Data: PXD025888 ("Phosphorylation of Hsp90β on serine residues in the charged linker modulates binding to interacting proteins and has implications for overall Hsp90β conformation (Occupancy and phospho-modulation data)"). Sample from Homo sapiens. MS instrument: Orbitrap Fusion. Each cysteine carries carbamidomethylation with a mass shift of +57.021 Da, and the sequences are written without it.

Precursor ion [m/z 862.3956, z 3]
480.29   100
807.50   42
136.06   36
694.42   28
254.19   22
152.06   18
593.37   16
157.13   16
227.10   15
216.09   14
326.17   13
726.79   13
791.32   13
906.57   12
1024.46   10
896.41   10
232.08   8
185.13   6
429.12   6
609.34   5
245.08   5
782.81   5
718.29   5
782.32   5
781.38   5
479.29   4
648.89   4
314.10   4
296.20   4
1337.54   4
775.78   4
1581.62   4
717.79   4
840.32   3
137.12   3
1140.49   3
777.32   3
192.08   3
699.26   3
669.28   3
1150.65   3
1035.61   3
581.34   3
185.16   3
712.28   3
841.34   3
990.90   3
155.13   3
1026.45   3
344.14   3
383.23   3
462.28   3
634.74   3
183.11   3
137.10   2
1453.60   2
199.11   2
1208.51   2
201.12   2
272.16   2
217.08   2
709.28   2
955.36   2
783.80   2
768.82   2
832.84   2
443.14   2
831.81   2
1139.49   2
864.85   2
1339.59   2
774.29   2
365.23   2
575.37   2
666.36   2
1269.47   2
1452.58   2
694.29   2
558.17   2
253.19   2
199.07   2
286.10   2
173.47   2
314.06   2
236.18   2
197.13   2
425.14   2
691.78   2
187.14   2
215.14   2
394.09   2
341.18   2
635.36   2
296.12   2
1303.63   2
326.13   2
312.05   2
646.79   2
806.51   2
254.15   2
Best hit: ALSSLHGDDQDS[Phospho]EDEVLTIPEVK[Label:13C(6)15N(2)]
Match probability: 0.99
Modifications: phosphorylation on S12 and a heavy SILAC label on K23 | Error: -0.9 ppm | Bond coverage: 18 of 22 | Source protein: Cation-independent mannose-6-phosphate receptor (IGF2R, P11717) | Taxon: Homo sapiens | Neutral mass: 2584.165 Da
Ion assignments: {"y1-18": 137.12, "y1": 155.13, "a2": 157.13, "y3-18^2+": 183.11, "b2": 185.13, "internal LT-28": 187.14, "internal LT-18": 197.13, "internal PE-28": 199.11, "internal LS": 201.12, "internal LT": 215.14, "internal ED-28": 217.08, "internal PE": 227.10, "y2-18": 236.18, "internal ED": 245.08, "b3-18": 254.15, "y2": 254.19, "b3": 272.16, "internal DEV-18": 326.13, "internal PEV": 326.17, "b4-18": 341.18, "internal DEV": 344.14, "y3-18": 365.23, "y3": 383.23, "internal HGDD": 425.14, "y4-18": 462.28, "y4": 480.29, "y5-18": 575.37, "a6": 581.34, "y5": 593.37, "b6": 609.34, "b7": 666.36, "b13-98^2+": 669.28, "y6": 694.42, "b13-18^2+": 709.28, "b14-98^2+": 726.79, "b14^2+": 775.78, "b8": 781.38, "b15-98^2+": 791.32, "y7": 807.50, "b9": 896.41, "y8": 906.57, "b10": 1024.46, "y9": 1035.61, "b11": 1139.49, "y10": 1150.65, "b12-98": 1208.51, "b13-98": 1337.54, "b14-98": 1452.58, "b14-98 isotope": 1453.60, "b15-98": 1581.62}